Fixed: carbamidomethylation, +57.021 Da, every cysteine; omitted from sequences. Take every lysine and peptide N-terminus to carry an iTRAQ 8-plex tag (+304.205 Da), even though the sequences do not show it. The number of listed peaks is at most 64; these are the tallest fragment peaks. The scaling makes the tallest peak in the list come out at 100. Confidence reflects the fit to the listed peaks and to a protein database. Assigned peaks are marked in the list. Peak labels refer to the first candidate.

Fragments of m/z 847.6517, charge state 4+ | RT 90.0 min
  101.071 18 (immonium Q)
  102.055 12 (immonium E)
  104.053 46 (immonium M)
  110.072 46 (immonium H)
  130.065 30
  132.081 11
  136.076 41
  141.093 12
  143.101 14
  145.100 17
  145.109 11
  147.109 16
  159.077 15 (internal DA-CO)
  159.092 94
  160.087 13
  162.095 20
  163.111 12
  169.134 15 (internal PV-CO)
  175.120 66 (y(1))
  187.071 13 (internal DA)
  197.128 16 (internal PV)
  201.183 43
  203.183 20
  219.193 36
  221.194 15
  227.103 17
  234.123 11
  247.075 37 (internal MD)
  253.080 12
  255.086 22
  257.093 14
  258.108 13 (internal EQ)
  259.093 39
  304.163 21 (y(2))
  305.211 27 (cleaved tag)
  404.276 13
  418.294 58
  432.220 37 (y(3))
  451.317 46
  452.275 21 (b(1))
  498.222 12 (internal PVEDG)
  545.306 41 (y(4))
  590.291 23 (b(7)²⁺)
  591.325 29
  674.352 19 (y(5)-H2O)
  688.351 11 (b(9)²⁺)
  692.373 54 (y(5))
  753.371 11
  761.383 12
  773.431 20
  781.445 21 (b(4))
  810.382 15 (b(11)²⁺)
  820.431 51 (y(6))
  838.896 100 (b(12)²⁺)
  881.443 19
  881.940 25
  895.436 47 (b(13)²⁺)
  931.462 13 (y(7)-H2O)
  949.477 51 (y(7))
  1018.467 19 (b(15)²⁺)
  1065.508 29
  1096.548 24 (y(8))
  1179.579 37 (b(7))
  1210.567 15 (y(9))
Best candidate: FTLDCTHPVEDGIMDAANFEQFLQER
Match probability: 0.99
Mods: only the fixed ones; Elemental formula: C141[13C]7H223N38[15N]O48S2; Error: -2.3 ppm; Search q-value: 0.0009; Protein match: Large ribosomal subunit protein eL22 (RPL22, P35268); Order not fixed by the main ion series: T2-D4, C5-H7, P8-V9, E10-D11, M14-D15

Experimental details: The origin of the sample is Homo sapiens. The sample: material: uterosacral ligament connective tissue. Digestion protease: trypsin. Spectra were acquired on Q Exactive.